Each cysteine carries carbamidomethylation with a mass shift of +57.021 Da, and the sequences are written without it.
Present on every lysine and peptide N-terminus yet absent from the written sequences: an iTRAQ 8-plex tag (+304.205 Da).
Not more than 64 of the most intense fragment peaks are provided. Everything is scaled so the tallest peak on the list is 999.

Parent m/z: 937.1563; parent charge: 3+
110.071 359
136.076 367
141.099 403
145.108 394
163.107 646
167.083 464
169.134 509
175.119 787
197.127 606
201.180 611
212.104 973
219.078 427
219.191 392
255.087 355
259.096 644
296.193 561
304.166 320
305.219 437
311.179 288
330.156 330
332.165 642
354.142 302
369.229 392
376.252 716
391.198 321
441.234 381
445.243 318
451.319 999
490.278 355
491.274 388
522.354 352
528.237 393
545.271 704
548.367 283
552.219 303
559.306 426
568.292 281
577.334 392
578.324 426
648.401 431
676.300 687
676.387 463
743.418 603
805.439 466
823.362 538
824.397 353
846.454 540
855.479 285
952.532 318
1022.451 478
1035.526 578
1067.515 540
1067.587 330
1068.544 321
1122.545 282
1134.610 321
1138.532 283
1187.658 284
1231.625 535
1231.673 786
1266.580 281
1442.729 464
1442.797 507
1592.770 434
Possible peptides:
1. ANSVEFDAQTPNPVVIFMPEGSR (99%)
PTMs: only the fixed ones | Calculated monoisotopic mass: 2808.4059 Da | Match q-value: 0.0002 | Residues the ladder does not order: N2-S3, F6-D7, A8-T10, P11-N12, V15-I16, P19-S22
Matched peaks: 175.12 is y1 | 376.25 is b1 | 528.24 is y5-NH3 | 545.27 is y5 | 559.31 is b3-H2O | 577.33 is b3 | 648.40 is a4 | 676.30 is y6 | 676.39 is b4 | 805.44 is b5 | 823.36 is y7 | 1035.53 is y9 | 1067.52 is b7 | 1134.61 is y10 | 1231.67 is y11 | 1442.73 is y13

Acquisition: Organism of origin: Arachis hypogaea. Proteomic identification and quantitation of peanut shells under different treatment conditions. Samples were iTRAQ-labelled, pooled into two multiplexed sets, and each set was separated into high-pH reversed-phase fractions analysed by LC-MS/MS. Sample details: run type: fraction series; material: shell; extract: high-pH reversed-phase peptide fraction; itraq channels: mixed treatment conditions. Peptides were generated by digestion with trypsin. Spectra from TripleTOF 5600.